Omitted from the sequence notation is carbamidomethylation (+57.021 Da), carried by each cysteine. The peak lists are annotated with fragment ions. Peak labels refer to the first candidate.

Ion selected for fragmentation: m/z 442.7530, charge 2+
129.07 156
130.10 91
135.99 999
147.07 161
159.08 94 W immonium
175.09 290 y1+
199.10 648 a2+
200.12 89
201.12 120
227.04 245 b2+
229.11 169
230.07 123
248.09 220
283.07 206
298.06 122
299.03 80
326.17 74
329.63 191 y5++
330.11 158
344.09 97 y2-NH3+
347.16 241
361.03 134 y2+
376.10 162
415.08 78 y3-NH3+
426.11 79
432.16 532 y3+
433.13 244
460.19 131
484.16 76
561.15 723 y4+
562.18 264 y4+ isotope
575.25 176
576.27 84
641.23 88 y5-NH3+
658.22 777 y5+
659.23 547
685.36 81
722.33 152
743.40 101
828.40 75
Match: ILPEAWR
Conf.: 99%
Elemental formula: C42H65N11O10
Monoisotopic mass: 883.4916 Da
Mass error: -0.2 ppm
Matched intensity: 46%
Observed mass: 883.491 Da

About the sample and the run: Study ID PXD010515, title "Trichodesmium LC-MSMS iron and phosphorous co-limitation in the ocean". The biological material was derived from Trichodesmium erythraeum IMS101. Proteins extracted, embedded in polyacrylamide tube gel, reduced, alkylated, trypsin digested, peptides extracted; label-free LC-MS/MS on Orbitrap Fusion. Digestion was done with trypsin. MS used: Orbitrap Fusion. The fragment scans are low resolution (about ±0.5 m/z).